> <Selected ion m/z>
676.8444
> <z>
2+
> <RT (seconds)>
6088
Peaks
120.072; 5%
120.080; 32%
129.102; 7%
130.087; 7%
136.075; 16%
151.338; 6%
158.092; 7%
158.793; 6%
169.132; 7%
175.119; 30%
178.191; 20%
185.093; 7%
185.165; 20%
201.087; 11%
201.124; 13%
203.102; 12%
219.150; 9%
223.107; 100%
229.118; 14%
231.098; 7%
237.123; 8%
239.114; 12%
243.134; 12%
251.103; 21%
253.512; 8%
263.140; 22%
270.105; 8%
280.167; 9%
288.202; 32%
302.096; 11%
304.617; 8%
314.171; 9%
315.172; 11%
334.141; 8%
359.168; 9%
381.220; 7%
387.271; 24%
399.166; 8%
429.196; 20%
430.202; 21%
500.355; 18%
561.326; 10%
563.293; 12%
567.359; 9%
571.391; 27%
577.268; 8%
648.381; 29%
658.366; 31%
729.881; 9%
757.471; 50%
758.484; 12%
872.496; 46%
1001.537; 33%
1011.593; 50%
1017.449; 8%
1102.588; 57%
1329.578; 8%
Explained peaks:
175.119  y1
288.202  y2
387.271  y3
500.355  y4
571.391  y5
757.471  y6
872.496  y7
1001.537  y8
1102.588  y9
251.103  b2
158.092  y1-NH3
334.141  b3-H2O
223.107  a2
203.102  int TE-CO
231.098  int TE
136.075  imm Y
Best hit: SYTEDWAIVIR (almost certain)
Intensity explained: 48%
Protein: Dedicator of cytokinesis protein 7 (DOCK7, Q96N67)
Position in protein: 119-129
Measured neutral mass: 1351.674 Da
Order taken from the database: S1-Y2

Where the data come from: The analysed material came from Homo sapiens. Recorded for this sample: material: retinal pigment epithelium, organelle-enriched fraction; clinical group: no AMD (Minnesota Grading System stage 1). Protein digestion was performed with trypsin. Acquisition instrument: Orbitrap Fusion Lumos.